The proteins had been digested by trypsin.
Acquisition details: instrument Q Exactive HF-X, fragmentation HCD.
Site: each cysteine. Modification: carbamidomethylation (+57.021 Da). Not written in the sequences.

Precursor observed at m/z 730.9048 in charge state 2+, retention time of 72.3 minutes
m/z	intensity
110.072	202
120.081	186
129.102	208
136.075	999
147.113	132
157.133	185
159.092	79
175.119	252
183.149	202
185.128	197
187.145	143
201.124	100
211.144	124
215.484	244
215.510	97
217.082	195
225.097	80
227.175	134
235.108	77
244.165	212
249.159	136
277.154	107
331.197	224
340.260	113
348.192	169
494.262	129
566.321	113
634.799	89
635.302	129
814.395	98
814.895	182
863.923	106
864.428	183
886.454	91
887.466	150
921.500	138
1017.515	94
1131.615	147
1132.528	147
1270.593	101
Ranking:
#1 TDLPISQIVYPSK, 0.99
Modifications: none; Chemical formula: C67H109N15O21; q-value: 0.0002; Measured neutral mass: 1459.795 Da
Fragment annotation:
| m/z | ion |
|---|---|
| 136.075 | imm. Y |
| 331.197 | y3 |
| 129.102 | y1-H2O |
| 217.082 | b2 |
| 921.500 | y8 |
| 147.113 | y1 |
| 494.262 | y4 |
| 566.321 | y10²⁺ |